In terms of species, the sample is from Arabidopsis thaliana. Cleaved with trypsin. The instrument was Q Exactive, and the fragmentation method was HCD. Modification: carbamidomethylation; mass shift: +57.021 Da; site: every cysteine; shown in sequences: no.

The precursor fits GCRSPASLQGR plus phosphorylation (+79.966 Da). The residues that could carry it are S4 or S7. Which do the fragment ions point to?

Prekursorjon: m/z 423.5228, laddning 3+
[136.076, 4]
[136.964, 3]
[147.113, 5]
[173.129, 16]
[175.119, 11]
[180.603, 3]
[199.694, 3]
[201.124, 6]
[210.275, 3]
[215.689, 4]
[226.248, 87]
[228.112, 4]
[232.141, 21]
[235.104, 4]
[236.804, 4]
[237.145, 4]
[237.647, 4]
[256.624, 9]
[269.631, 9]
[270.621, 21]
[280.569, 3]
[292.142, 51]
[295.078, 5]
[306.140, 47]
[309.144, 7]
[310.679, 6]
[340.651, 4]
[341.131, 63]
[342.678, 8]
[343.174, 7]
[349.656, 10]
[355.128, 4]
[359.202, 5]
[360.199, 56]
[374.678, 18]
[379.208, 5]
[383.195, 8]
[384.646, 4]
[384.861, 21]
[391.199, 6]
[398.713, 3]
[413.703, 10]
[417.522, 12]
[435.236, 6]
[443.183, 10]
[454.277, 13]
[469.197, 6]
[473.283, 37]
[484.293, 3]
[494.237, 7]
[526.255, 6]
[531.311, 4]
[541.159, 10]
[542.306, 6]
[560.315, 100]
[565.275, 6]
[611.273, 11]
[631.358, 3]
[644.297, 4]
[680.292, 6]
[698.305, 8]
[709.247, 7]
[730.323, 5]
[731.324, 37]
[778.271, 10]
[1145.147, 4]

site: S4 | peptide: GCRS(ph)PASLQGR. Supporting ion data: b4 at 541.159, y5 at 560.315 and b6 at 709.247. Fit: S4, not S7.

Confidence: 0.99
Fragment matches: 173.129 [SL-CO internal], 175.119 [y1], 180.603 [y3++], 201.124 [SL internal], 232.141 [y2], 237.145 [y4++], 270.621 [b5-H3PO4++], 306.140 [b6-H3PO4++], 343.174 [y3-NH3], 349.656 [b7-H3PO4++], 355.128 [b6++], 360.199 [y3], 417.522 [parent-H2O+++], 443.183 [b4-H3PO4], 473.283 [y4], 526.255 [y9++], 541.159 [b4], 542.306 [y5-H2O], 560.315 [y5], 611.273 [b6-H3PO4], 631.358 [y6], 698.305 [b7-H3PO4], 709.247 [b6], 778.271 [b7-H2O]